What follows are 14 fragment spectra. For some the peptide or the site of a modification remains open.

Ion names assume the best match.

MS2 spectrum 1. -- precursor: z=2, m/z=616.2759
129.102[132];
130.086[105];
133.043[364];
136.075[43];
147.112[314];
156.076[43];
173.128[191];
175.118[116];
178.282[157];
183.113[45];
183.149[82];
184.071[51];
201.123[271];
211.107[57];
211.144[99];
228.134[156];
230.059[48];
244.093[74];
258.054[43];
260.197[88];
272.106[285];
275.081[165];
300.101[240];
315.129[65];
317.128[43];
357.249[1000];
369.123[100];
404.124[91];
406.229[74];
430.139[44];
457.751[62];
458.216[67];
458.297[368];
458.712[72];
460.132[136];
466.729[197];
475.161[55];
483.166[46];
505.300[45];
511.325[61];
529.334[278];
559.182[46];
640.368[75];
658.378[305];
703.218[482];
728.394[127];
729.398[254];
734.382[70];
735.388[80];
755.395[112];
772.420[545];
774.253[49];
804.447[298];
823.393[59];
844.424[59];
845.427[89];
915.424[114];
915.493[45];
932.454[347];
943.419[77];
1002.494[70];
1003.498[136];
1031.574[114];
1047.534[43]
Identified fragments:
y1-H2O: 129.102
y1-NH3: 130.086
immonium C(cam): 133.043
y1: 147.112
internal-PI-CO: 183.149
internal-PI: 211.144
internal-NE: 244.093
y2: 260.197
a3: 272.106
internal-C(+57.02)N: 275.081
b3: 300.101
internal-NEA: 315.129
internal-GVC(+57.02): 317.128
y3: 357.249
internal-C(+57.02)NE: 404.124
y8-NH3++: 458.216
y4: 458.297
b4: 460.132
y8++: 466.729
internal-C(+57.02)NEA: 475.161
y5-H2O: 511.325
y5: 529.334
y6-H2O: 640.368
y6: 658.378
b6: 703.218
y7-NH3: 755.395
y7: 772.420
b7: 774.253
y8-NH3: 915.424
y8: 932.454
Potential peptides:
  C(+39.99)GVC(+57.02)NEATPIK | 70%

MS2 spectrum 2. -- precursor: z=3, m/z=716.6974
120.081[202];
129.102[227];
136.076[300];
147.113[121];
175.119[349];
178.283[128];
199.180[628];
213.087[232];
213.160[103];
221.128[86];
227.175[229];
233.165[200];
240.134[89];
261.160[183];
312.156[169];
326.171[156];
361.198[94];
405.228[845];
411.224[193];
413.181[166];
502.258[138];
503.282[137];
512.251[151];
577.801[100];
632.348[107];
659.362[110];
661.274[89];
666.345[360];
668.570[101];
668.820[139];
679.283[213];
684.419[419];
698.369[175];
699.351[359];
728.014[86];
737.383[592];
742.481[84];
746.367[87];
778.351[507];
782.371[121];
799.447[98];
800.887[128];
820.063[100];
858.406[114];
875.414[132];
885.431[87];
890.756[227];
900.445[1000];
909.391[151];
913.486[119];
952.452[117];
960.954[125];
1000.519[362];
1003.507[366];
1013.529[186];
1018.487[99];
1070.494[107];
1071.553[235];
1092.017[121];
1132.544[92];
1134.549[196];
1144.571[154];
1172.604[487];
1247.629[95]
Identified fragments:
immonium F: 120.081
y1-H2O: 129.102
immonium Y: 136.076
y1: 147.113
a2: 199.180
b2: 227.175
b8++: 502.258
y4: 503.282
y5: 666.345
y6: 737.383
y7: 900.445
y15++: 960.954
b8: 1003.507
y8: 1013.529
b9: 1134.549
y9: 1144.571
b10: 1247.629
Potential peptides:
  LIEEKDFQMLYAYDQLK isolated at M+1 | 99%
Modifications: none
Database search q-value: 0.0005
Order not shown by the fragments: E3-Q8, D14-L16

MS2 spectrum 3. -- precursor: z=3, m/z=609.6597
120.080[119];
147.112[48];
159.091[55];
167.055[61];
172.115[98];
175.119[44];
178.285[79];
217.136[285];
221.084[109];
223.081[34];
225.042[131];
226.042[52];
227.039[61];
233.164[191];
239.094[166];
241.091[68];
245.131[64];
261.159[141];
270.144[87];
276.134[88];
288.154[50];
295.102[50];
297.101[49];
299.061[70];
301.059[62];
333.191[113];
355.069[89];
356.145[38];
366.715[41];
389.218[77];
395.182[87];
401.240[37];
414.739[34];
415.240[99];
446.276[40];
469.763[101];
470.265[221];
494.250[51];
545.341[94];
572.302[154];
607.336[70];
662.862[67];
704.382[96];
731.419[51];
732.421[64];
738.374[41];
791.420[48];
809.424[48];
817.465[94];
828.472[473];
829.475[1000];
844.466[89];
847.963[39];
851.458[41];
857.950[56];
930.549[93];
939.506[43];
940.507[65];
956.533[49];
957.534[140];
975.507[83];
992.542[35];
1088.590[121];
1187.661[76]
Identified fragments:
y1: 147.112
immonium W: 159.091
a2: 217.136
b2: 245.131
y2: 333.191
y3: 446.276
y4: 545.341
y11++: 662.862
b6: 738.374
y13++: 791.420
y7: 844.466
y14++: 847.963
b7: 851.458
y8: 975.507
y9: 1088.590
y10: 1187.661
Potential peptides:
  MLAWHVLMGNQVIWK isolated at M+1 | 99%
Modifications: none
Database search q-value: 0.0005
Order not shown by the fragments: A3-W4, G9-Q11

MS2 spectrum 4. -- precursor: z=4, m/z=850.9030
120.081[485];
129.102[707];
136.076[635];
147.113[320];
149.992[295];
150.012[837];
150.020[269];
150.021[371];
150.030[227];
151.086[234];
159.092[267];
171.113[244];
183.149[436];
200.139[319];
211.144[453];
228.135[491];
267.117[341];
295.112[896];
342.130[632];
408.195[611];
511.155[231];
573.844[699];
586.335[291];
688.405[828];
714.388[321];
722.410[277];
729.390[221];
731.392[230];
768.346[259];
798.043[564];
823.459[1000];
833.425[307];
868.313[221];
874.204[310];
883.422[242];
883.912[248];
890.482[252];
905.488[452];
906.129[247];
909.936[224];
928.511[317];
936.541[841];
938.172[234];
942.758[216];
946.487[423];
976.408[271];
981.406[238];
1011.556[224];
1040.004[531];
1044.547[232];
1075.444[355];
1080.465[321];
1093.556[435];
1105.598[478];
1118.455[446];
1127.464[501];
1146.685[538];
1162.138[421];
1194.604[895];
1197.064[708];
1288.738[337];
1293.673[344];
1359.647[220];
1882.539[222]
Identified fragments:
immonium F: 120.081
y1-H2O: 129.102
immonium Y: 136.076
y1: 147.113
y10++: 573.844
y6: 722.410
y7: 823.459
b7: 868.313
y8: 936.541
b8: 981.406
b18-NH3++: 1075.444
b9: 1080.465
b19-H2O++: 1118.455
b19++: 1127.464
y10: 1146.685
Potential peptides:
  C(+57.02)DDKEYGIVYYEKDGDESSPILTSFELVK isolated at M+1 | 90%
Modifications: carbamidomethylation on C1
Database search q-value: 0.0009
Order not shown by the fragments: C1-G7, Y10-S19, P20-I21, S24-V28

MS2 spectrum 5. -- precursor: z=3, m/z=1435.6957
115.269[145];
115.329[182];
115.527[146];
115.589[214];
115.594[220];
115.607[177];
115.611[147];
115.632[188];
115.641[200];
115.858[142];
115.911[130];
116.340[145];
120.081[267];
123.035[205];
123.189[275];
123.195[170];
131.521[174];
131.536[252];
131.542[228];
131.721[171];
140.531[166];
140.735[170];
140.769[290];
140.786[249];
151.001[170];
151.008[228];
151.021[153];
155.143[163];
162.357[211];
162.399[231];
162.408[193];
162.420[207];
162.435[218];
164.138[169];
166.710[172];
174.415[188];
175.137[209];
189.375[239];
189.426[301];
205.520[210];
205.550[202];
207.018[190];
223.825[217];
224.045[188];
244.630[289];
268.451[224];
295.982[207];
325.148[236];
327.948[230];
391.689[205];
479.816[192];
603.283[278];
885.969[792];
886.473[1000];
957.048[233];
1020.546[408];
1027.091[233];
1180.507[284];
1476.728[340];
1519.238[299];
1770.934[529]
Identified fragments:
immonium F: 120.081
b6-NH3: 603.283
y16++: 885.969
y16++ isotope: 886.473
y9: 1020.546
y28++: 1519.238
y16: 1770.934
Potential peptides:
  SAFSNLSTSQMLSPAQDSHTNTDLPPVSEQIMQTLSELAK isolated at M+1 | 55%

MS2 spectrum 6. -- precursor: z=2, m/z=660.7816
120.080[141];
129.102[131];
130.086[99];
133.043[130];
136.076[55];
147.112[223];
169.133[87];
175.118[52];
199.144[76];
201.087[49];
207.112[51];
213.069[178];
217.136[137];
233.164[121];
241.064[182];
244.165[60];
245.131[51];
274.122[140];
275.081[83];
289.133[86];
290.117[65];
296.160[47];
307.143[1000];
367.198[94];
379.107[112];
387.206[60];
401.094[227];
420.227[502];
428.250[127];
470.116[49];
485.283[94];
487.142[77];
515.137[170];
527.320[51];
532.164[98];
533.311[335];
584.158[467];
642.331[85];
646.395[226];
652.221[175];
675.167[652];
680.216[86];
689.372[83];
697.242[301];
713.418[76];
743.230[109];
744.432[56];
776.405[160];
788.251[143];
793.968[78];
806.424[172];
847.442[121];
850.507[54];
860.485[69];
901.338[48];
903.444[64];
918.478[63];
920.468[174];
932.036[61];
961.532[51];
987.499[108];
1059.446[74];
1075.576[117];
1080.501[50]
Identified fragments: none made
Potential peptides: not identified

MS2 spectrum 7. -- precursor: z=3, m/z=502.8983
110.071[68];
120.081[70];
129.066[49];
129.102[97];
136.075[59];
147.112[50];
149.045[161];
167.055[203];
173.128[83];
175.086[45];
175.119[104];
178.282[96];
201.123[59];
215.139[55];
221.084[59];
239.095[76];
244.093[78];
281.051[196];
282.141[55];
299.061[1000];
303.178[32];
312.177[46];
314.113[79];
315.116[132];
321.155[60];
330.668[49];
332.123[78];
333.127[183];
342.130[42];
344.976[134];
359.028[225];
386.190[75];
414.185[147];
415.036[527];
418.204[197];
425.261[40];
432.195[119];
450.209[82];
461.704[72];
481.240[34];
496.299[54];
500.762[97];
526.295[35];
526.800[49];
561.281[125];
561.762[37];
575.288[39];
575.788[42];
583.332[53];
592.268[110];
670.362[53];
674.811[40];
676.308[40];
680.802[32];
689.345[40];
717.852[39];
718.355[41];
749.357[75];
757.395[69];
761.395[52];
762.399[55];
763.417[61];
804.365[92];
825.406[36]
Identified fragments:
immonium H: 110.071
immonium Y: 136.075
y1: 175.119
y2: 312.177
y3: 425.261
y12+++: 450.209
y4: 496.299
y10++: 561.762
y5: 583.332
y6: 670.362
y12++: 674.811
y7: 757.395
Potential peptides:
  TGPEDSYSSSAIHR | 90%
Modifications: none
Precursor error: -1.0 ppm
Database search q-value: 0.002
Order not shown by the fragments: T1-G2, P3-E4, D5-Y7

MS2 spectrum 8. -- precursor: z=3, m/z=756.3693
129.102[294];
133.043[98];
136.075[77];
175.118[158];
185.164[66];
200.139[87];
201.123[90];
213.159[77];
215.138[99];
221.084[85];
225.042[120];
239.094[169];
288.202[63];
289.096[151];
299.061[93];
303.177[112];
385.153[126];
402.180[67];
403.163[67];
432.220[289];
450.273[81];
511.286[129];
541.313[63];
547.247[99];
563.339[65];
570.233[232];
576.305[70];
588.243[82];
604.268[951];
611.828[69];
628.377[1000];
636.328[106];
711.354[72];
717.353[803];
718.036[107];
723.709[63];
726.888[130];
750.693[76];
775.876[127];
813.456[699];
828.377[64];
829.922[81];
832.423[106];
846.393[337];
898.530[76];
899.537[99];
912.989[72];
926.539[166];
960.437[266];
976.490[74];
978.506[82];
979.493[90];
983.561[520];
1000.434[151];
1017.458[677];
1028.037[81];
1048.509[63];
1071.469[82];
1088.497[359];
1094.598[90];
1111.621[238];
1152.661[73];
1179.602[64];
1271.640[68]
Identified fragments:
y1: 175.118
b2: 200.139
internal-LS: 201.123
y3: 303.177
y4: 432.220
b5-H3PO4: 511.286
b10-H3PO4++: 541.313
y5: 547.247
y6: 604.268
b13++: 711.354
y7: 717.353
parent-H3PO4+++: 723.709
b14-H3PO4++: 726.888
parent-NH3+++: 750.693
b14++: 775.876
y8-H2O: 828.377
y16++: 829.922
b15++: 832.423
y8: 846.393
y9: 960.437
b8: 979.493
y10-NH3: 1000.434
y10: 1017.458
b9-H2O: 1048.509
y11-NH3: 1071.469
y11: 1088.497
b11-H3PO4: 1152.661
b10: 1179.602
Potential peptides:
  AKES(+79.97)LKELSLAGNELGDEGAR | 90%
Modifications: phosphorylation on S4
Precursor error: +0.8 ppm
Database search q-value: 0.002
Order not shown by the fragments: A1-K2, E3-L5, K6-L8, S9-L10, G19-A20

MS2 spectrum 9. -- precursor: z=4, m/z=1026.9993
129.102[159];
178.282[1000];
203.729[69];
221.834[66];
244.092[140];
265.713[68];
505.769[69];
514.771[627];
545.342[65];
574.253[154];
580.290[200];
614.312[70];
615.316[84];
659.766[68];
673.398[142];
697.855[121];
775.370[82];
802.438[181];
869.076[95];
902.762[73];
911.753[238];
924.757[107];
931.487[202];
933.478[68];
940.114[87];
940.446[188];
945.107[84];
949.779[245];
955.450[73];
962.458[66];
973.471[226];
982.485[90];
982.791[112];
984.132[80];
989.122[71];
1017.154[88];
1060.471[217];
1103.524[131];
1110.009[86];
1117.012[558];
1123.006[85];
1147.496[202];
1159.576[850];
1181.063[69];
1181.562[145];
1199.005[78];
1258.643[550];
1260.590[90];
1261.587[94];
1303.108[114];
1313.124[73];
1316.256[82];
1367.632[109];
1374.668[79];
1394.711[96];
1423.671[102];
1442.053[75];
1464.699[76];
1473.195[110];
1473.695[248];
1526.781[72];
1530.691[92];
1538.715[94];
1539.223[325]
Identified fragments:
a2: 129.102
internal-QD: 244.092
y9-H2O++: 505.769
y9++: 514.771
y5: 545.342
b11++: 574.253
y10++: 580.290
y6: 673.398
b8: 775.370
y7: 802.438
b24+++: 911.753
y8: 931.487
b19++: 1060.471
b20++: 1117.012
b11: 1147.496
y10: 1159.576
b21++: 1181.063
b21++ isotope: 1181.562
y11: 1258.643
b12: 1260.590
b12 isotope: 1261.587
b25++: 1423.671
b26-NH3++: 1464.699
b26++: 1473.195
b26++ isotope: 1473.695
b27++: 1538.715
b27++ isotope: 1539.223
Potential peptides:
  GVNGGKDFEQDILEDMYHAIKNEEIVMPEEQTGLVR isolated at M+1 | 85%
Modifications: none
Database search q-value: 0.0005
Order not shown by the fragments: G1-F8, E9-D11, L13-A19, N22-E24, T32-R36

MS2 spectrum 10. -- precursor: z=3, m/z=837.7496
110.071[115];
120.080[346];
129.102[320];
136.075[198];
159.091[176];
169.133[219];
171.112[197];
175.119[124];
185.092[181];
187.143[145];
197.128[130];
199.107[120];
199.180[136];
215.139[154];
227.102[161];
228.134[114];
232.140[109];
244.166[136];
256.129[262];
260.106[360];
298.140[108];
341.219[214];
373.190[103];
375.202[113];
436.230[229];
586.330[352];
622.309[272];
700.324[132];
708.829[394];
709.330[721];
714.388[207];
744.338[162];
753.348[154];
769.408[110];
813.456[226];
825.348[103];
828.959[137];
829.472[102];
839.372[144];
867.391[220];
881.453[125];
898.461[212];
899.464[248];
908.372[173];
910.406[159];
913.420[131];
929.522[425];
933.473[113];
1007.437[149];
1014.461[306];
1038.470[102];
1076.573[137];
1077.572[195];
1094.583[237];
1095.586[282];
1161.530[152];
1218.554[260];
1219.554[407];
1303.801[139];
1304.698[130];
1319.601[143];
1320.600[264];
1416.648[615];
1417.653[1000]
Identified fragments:
immonium F: 120.080
immonium W: 159.091
y1: 175.119
b3-NH3++: 185.092
y2: 232.140
internal-PTG: 256.129
internal-AEP: 298.140
y4: 436.230
y5: 622.309
y12++: 708.829
y12++ isotope: 709.330
y6: 753.348
y7: 867.391
b8: 898.461
b8 isotope: 899.464
y8: 1014.461
b10-H2O: 1076.573
b10-H2O isotope: 1077.572
b10: 1094.583
b10 isotope: 1095.586
y9: 1161.530
y10: 1218.554
y10 isotope: 1219.554
y11: 1319.601
y11 isotope: 1320.600
y12: 1416.648
y12 isotope: 1417.653
Potential peptides:
  EKQQLAAEPVPTGFFNMWGFGR isolated at M+1 | 99%
Modifications: none
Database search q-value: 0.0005
Order not shown by the fragments: E1-E8, P9-V10, G19-F20

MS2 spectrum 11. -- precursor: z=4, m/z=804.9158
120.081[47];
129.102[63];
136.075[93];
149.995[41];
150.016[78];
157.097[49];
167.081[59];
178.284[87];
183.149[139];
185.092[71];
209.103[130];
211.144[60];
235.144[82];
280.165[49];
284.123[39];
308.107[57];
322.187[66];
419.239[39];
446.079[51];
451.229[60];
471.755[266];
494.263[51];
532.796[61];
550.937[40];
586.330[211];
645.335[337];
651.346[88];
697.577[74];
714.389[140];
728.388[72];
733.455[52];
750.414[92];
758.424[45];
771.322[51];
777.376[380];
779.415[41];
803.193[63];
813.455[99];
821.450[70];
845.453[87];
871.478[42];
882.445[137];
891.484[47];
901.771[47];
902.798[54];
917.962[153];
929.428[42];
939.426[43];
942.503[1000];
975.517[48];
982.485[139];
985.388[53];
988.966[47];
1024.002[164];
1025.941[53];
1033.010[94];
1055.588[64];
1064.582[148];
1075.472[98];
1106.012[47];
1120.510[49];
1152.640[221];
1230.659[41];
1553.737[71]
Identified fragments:
immonium F: 120.081
internal-PS-CO: 157.097
internal-PS-H2O: 167.081
internal-PL-CO: 183.149
internal-PS: 185.092
b2: 209.103
internal-PL: 211.144
b3: 322.187
y3: 419.239
b4: 451.229
y8++: 471.755
b10++: 532.796
b15+++: 550.937
y5: 645.335
b6: 651.346
b14-H3PO4++: 728.388
b7: 750.414
y6: 758.424
b14++: 777.376
b8: 821.450
y7: 845.453
b16++: 882.445
b17++: 917.962
y8: 942.503
b18++: 982.485
b19-H2O++: 1024.002
b19++: 1033.010
y9: 1055.588
b10: 1064.582
y10: 1152.640
b12-H3PO4: 1230.659
b14: 1553.737
Potential peptides:
  AHLESLVASRPS(+79.97)PQPLAETPIPSLPEFPR | 95%
Modifications: phosphorylation on S12
Precursor error: -1.2 ppm
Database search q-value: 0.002
Order not shown by the fragments: A1-H2, S5-L6, S9-R10, P11-Q14, P25-E26, F27-R29

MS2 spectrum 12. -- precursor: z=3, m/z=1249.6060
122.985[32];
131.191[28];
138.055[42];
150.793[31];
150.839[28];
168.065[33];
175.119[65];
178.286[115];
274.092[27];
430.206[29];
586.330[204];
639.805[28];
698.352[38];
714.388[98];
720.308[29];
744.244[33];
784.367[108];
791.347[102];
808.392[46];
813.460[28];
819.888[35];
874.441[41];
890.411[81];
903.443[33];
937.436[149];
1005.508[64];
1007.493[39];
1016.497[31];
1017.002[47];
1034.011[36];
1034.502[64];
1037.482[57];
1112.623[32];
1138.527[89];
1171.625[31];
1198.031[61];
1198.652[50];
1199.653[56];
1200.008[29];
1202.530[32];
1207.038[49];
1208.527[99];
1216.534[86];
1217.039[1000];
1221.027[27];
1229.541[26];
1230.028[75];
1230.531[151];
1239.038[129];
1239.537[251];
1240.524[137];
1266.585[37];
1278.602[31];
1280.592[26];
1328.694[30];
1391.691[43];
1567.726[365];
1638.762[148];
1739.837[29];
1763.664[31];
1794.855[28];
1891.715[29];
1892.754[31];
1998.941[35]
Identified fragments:
y1: 175.119
internal-PGFQ: 430.206
b11++: 639.805
internal-PPFIDQ: 698.352
y5: 720.308
y13++: 784.367
y6: 791.347
b7: 808.392
y14++: 819.888
b15++: 874.441
y7: 890.411
b8: 937.436
y8: 1037.482
y9: 1138.527
y10: 1266.585
b11: 1278.602
b12: 1391.691
y13: 1567.726
y14: 1638.762
y16: 1794.855
y18: 1998.941
Potential peptides:
  VQIHSQDEPPFIDQLGFGVAPGFQTFVAC(+57.02)QEQR isolated at M+1 | 95%
Modifications: carbamidomethylation on C29
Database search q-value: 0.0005
Order not shown by the fragments: V1-D7, P9-F11, D13-L15, G16-F17, G18-V19, P21-F23, C29-Q32

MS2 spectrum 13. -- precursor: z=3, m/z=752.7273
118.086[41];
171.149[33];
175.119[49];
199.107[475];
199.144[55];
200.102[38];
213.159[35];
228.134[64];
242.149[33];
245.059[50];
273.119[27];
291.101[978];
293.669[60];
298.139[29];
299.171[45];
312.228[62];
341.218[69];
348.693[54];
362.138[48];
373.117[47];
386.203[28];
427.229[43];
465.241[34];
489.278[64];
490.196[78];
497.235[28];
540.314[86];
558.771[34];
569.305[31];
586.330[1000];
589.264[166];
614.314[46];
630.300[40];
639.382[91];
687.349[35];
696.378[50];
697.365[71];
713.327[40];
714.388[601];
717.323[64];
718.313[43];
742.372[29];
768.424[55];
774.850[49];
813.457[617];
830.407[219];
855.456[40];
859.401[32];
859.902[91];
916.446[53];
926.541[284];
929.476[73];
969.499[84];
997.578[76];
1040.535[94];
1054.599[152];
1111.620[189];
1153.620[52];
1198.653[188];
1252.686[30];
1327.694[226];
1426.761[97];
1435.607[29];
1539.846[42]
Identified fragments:
a2: 171.149
y1: 175.119
b2: 199.144
b3: 312.228
y12++: 718.313
y13++: 774.850
y15++: 859.902
y16++: 916.446
y12: 1435.607
Potential peptides:
  VVLLLGLLN(+0.98)EDDAC(+57.02)HASFLR | 50%

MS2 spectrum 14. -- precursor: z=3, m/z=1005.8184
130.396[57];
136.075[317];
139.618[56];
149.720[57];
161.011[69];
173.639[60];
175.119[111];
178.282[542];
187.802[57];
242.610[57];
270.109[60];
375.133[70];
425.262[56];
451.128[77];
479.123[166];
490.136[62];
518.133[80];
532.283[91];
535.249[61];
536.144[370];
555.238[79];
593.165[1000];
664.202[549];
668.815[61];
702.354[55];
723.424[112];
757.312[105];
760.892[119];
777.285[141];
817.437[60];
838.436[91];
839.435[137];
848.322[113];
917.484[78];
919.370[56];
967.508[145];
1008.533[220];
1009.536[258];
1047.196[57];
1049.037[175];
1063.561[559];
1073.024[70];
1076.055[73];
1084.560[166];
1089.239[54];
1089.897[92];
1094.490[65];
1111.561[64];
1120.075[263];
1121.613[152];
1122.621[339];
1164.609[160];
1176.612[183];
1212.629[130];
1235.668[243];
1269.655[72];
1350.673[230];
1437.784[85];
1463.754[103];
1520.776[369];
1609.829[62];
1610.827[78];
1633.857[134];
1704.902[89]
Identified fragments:
immonium Y: 136.075
y1: 175.119
y3: 425.262
a4: 451.128
b4: 479.123
b5-H2O: 518.133
y9++: 532.283
b5: 536.144
b6: 593.165
b7: 664.202
y6: 723.424
y14++: 760.892
b8: 777.285
y15++: 817.437
b9: 848.322
y18++: 967.508
y19++: 1049.037
y9: 1063.561
y20++: 1084.560
y21-NH3++: 1111.561
y21++: 1120.075
y10: 1164.609
y22++: 1176.612
y12: 1350.673
y13: 1463.754
y14: 1520.776
y15: 1633.857
y16: 1704.902
Potential peptides:
  C(+39.99)GDYGGALAAYTQALGLDATPQDQAVLHR | 70%

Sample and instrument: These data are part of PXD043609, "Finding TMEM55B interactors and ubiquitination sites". Species sampled: Homo sapiens. Recorded for this sample: strain: U2OS; material: cells; genotype: overexpression of TMEM55B-GFP; extract: GFP immunoprecipitation, gel bands. Digestion: trypsin. Instrument: Orbitrap Fusion Lumos; fragmentation: HCD.